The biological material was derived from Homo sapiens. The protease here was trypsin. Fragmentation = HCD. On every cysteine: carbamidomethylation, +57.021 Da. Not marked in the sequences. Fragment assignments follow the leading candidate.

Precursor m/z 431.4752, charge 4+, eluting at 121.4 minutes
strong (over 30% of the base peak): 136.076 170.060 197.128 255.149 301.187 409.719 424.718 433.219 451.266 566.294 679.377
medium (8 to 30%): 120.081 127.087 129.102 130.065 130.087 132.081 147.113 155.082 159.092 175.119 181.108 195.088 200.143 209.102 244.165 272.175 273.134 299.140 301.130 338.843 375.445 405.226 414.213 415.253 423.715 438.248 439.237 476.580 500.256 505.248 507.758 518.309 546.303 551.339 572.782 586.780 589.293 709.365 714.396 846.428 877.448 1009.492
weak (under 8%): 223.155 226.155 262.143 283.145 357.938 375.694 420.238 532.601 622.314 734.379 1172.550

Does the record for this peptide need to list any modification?
Yes, this peptide carries cyclisation to pyroglutamate on the N-terminus.

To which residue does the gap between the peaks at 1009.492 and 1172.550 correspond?
The difference is 163.058, which corresponds to tyrosine (Y), residue mass 163.063.

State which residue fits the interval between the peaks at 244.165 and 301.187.
The step is 57.022; glycine (G) has residue mass 57.021 and matches it.

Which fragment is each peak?
ion	m/z
y1	147.11
y2	244.17
y3	301.19
y4	438.25
y5	551.34
y6	714.40
y7	877.45
y7^2	439.24
y8^2	507.76
y8^3	338.84
y9^2	589.29
y11^3	476.58
y12^3	500.26
y12^4	375.45
b4	433.22
b5	546.30
b6	709.37
b7	846.43
b7^2	423.72
b8	1009.49
b8^2	505.25
b9	1172.55
b9^2	586.78
y1-H2O	129.10
y1-NH3	130.09
y2-H2O	226.16
y4-H2O	420.24
a2	197.13
a4	405.23
a5	518.31
internal-GP-CO	127.09
internal-GP	155.08
internal-AH-CO	181.11
internal-HG	195.09
internal-AH	209.10
internal-YH-CO	273.13
internal-YH	301.13
internal-HIY	414.21
Y immonium	136.08
y12^4 M+1	375.69

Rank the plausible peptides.
(pyro)-QLAHIYHYYIHGPK, probability 0.99